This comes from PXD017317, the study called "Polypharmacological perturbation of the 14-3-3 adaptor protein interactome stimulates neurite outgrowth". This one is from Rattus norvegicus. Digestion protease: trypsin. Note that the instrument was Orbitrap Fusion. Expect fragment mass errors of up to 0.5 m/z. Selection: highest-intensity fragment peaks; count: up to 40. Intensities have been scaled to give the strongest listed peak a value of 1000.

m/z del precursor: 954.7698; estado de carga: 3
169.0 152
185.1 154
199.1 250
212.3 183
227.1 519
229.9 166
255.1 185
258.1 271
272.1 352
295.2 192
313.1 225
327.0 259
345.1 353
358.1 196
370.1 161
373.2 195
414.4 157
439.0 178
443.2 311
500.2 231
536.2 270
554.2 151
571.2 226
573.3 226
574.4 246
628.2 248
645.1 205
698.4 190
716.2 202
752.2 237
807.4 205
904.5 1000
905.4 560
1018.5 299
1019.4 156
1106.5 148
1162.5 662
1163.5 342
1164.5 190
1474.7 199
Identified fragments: 272.1 -> y2 | 373.2 -> y3 | 573.3 -> y5 | 807.4 -> y7 | 904.5 -> y8 | 1018.5 -> y9 | 1162.5 -> y11 | 1474.7 -> y14 | 443.2 -> b4 | 645.1 -> b6 | 716.2 -> b7 | 255.1 -> y2-NH3 | 199.1 -> b2-H2O | 628.2 -> b6-NH3 | 905.4 -> y8 isotope | 1019.4 -> y9 isotope | 1163.5 -> y11 isotope
First choice: DTPEMAAQSPC(+57.02)SIPSQGSNPSFLSTPR - 0.90
Modifications: carbamidomethylation on C11; Molecular formula: C119H188N34O44S2; Calculated monoisotopic mass: 2861.2960 Da; Mass error: -2.9 ppm; Intensity explained: 53%; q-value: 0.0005; Measured neutral mass: 2861.288 Da; Order taken from the database: D1-E4, M5-A6, Q8-I13, P14-Q16, G17-S18, S21-F22, L23-S24, P26-R27